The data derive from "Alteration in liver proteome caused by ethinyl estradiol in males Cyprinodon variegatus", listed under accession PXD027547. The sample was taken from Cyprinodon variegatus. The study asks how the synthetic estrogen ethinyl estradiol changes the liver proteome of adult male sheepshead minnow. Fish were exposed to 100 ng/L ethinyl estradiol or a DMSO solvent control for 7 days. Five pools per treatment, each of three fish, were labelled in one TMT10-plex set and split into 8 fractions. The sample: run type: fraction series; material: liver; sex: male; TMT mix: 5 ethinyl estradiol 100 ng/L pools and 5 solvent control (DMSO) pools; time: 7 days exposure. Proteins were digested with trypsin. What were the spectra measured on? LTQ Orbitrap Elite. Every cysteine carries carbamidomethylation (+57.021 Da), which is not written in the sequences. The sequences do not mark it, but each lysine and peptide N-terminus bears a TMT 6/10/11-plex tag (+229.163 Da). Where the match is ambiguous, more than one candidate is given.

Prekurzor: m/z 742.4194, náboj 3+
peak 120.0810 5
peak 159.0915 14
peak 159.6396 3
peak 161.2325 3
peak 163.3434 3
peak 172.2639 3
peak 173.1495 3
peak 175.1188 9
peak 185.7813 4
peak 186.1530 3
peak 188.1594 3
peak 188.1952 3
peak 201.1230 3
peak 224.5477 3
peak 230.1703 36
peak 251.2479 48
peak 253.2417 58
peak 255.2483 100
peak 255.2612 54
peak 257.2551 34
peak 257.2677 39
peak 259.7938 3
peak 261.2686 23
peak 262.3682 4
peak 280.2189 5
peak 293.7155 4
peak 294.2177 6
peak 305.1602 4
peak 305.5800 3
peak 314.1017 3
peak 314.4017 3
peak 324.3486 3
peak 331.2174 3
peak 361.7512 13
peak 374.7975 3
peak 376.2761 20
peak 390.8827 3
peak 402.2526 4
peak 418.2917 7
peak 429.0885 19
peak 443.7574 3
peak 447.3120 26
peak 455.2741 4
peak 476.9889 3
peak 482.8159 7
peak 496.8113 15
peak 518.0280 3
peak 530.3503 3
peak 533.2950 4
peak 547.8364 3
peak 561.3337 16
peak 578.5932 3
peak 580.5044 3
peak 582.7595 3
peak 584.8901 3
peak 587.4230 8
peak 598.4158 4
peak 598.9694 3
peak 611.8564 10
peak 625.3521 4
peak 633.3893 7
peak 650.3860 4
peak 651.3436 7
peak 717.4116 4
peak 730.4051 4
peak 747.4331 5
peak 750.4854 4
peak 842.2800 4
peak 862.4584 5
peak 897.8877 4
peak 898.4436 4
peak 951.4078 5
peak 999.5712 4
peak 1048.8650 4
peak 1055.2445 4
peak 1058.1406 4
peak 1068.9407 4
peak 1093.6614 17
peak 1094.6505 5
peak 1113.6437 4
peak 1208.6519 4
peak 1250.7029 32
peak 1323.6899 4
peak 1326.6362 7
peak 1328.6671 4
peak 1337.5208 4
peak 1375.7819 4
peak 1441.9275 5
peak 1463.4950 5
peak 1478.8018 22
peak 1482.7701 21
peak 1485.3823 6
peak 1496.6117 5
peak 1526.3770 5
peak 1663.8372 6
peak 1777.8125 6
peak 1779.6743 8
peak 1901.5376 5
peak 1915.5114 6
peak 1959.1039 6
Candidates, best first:
1) KYLEEELDNWAK (confidence 99%)
Calculated monoisotopic mass: 2224.2348 Da
Bonds covered: 10 of 11
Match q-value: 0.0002
Protein: Kynureninase (KYNU, A0A3Q2EKS6)
Location: 85-96
Neutral mass: 2224.236 Da
Annotated peaks: 376.2761 [y1] | 447.3120 [y2] | 633.3893 [y3] | 747.4331 [y4] | 862.4584 [y5] | 587.4230 [b1] | 294.2177 [b1(2+)] | 750.4854 [b2] | 496.8113 [b4(2+)] | 561.3337 [b5(2+)] | 1250.7029 [b6] | 1478.8018 [b8] | 730.4051 [y4-NH3] | 159.0915 [W immonium] | 230.1703 [tag ion]